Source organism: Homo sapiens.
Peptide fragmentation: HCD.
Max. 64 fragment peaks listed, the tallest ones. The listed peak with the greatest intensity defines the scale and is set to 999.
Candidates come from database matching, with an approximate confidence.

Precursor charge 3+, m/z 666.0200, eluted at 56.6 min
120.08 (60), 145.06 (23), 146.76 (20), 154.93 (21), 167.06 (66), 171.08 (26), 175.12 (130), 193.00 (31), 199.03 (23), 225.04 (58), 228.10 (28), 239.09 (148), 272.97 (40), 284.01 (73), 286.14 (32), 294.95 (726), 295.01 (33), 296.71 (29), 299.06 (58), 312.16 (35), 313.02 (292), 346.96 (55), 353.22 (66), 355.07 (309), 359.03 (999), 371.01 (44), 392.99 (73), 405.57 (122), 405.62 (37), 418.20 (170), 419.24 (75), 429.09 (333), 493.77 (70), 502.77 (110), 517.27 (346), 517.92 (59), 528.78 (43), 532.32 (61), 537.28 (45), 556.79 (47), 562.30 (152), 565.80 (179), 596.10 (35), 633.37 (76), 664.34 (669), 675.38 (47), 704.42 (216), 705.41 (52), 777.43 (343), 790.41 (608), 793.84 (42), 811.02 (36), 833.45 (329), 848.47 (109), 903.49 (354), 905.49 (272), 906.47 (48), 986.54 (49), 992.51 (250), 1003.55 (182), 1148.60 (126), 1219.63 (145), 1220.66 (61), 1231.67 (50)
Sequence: RYLELDLTSGALFVNER
Match confidence: 99%
PTMs: none; Molecular formula: C89H142N24O28; Intensity explained: 45%; Protein: Protocadherin alpha-C2 (PCDHAC2, Q9Y5I4); Position in protein: 88-104; Measured neutral mass: 1995.038 Da; Order not shown by the fragments: R1-E4, N15-E16
Annotated peaks:
664.34 y5
790.41 b6
903.49 b7
517.27 y4
777.43 y6
905.49 y8
992.51 y9
565.80 b10-H2O^2
418.20 y3
562.30 b4
1219.63 b11
175.12 y1
1148.60 b10
502.77 b8^2
848.47 y7
493.77 b8-H2O^2
120.08 immonium F
986.54 b8-H2O
675.38 b5
537.28 b9-H2O^2
145.06 int(SG)